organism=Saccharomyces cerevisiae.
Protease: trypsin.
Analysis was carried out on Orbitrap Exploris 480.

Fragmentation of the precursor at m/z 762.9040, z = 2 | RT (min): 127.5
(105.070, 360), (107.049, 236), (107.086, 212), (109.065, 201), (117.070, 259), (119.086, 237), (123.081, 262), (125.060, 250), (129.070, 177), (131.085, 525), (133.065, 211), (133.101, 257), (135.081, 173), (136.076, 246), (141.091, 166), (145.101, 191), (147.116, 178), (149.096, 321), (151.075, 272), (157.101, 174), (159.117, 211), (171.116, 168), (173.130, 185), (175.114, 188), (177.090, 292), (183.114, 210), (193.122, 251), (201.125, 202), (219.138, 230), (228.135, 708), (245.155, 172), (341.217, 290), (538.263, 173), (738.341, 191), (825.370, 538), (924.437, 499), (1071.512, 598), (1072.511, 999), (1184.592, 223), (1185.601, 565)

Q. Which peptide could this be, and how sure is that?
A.
- GAVLLFVSAEAEYR (99%)

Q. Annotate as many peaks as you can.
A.
136.076 → Y immonium
228.135 → b3
341.217 → b4
538.263 → y4
738.341 → y6
825.370 → y7
924.437 → y8
1071.512 → y9
1184.592 → y10

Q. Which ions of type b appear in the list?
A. b3 and b4.